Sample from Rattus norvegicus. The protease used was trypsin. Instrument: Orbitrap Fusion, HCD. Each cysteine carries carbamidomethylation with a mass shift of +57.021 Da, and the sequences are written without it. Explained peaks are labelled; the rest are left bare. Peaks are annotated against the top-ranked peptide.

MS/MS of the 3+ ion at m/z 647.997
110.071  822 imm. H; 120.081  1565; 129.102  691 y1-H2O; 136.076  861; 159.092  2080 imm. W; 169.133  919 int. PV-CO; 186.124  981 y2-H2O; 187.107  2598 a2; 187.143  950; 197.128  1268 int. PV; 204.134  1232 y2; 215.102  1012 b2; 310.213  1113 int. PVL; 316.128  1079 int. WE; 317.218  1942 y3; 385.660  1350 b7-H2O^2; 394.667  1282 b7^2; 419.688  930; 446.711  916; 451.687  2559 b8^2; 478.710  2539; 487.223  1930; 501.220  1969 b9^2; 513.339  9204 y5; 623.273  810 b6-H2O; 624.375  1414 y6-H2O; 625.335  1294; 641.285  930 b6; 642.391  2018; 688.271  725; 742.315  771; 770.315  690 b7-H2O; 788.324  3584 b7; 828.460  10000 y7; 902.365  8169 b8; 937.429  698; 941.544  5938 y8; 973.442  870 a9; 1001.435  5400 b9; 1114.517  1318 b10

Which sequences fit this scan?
{"DVTHSTM(+15.99)NVIWEPVLGK": "99%"}

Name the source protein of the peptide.
Collagen type XII alpha 1 chain (Col12a1, A0A0G2KAJ7), residues 1576 to 1592.

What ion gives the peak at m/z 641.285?
mz=641.285; ion=b6; description=the first 6 residues (DVTHST), charge 1+

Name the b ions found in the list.
b2, b6, b7, b8, b9 and b10.

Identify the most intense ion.
The annotation at m/z 828.460 is y7, which stands for the last 7 residues (WEPVLGK), charge 1+.